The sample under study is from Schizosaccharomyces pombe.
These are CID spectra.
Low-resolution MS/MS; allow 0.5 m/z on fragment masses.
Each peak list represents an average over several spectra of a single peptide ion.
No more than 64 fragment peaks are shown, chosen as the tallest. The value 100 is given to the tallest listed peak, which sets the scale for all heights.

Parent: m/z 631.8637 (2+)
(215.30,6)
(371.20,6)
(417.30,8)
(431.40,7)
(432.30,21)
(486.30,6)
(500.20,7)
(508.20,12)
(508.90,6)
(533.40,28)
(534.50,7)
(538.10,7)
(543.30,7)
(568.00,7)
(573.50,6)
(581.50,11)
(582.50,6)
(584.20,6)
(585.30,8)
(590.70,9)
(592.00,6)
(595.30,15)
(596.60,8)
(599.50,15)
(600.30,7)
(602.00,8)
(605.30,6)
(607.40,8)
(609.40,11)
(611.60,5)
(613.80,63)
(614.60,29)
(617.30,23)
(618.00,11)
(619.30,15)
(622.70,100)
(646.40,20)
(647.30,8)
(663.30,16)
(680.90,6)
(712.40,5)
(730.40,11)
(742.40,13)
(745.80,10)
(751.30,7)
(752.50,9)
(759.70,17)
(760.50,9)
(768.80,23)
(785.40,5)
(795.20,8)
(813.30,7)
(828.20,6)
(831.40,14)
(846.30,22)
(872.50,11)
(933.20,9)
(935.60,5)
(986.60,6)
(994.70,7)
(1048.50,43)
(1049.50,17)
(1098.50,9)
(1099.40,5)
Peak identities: 432.30 = y4 | 533.40 = y5 +T | 646.40 = y6 +L | 1048.50 = y10 | 417.30 = b4 | 617.30 = b6 +SL | 730.40 = b7 +L | 831.40 = b8 +T | 486.30 = b5-H2O | 712.40 = b7-H2O | 1098.50 = b11-H2O | 622.70 = precursor-H2O++ | 534.50 = y5 iso1 | 647.30 = y6 iso1 | 1049.50 = y10 iso1 | 1099.40 = b11-H2O iso1
Possible sequences:
* LTDSSLLTSVVK | firm, 99%
Modifications: none; Chemical formula: C55H99N13O20; Theoretical neutral mass: 1261.7129 Da; Bond coverage: 5 of 11; Protein match: Uncharacterized ATP-dependent helicase C29A10.10c (SPBC29A10.10c, O94387); Location: 773-784; Residues whose order the peaks leave open: L1-T2, D3-S4, S5-L6, S9-K12